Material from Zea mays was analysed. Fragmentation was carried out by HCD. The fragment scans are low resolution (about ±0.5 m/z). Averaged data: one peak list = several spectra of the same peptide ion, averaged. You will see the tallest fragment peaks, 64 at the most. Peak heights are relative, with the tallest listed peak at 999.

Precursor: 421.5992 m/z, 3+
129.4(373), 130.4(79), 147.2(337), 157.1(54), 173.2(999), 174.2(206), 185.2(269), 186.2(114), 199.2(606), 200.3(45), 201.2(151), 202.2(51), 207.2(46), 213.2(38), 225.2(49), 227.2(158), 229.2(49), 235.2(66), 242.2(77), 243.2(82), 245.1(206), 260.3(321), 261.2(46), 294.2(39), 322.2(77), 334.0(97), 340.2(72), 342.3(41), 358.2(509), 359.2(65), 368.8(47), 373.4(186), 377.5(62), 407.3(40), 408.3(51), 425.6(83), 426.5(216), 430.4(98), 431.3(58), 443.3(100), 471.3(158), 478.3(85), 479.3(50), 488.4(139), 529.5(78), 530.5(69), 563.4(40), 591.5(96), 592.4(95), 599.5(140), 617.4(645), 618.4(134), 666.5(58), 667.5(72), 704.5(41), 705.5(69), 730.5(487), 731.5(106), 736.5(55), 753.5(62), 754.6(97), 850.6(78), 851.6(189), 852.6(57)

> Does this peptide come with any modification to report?
No, none.

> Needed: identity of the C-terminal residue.
K = lysine.

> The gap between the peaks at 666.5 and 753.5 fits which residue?
Peak-to-peak difference 87.0; matches serine (S), residue mass 87.0.

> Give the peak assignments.
147.2	y1 +K
260.3	y2 +L
373.4	y3 +I
430.4	y4 +G
529.5	y5 +V
666.5	y6 +H
334.0	y6^2
753.5	y7 +S
377.5	y7^2
850.6	y8 +P
425.6	y8^2
201.2	b2 +SI
242.2	y2-H2O
243.2	y2-NH3
736.5	y7-NH3
173.2	a2

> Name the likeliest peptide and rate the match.
SIVLPSHVGILK
Match confidence: confident
Alternatives: -